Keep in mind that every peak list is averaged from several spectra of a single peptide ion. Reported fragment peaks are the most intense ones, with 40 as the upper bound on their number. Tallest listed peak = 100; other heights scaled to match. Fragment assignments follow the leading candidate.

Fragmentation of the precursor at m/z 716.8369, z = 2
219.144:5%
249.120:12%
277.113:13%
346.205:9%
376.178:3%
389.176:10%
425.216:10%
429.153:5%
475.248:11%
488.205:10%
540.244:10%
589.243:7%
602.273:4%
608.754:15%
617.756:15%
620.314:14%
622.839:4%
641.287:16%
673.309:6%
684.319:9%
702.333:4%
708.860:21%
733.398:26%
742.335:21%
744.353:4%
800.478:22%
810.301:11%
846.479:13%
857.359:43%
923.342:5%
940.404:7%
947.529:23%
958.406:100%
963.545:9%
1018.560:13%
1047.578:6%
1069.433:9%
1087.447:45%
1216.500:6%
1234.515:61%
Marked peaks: y3 = 425.216; y4 = 540.244; y5 = 641.287; y6 = 742.335; y7 = 857.359; y8 = 958.406; y9 = 1087.447; y10 = 1234.515; y10++ = 617.756; b3 = 346.205; b4 = 475.248; y8-H2O = 940.404; y9-H2O = 1069.433; y10-H2O = 1216.500; y10-H2O++ = 608.754; b6-H2O = 673.309; FE-CO internal = 249.120; FE internal = 277.113; VFE internal = 376.178
Best hit: VVFETDTTDMFK - 99%
Modified residues: none
Elemental formula: C64H97N13O22S
Order not shown by the fragments: M10-K12

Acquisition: The biological material was derived from Zea mays. Fragmentation method: CID.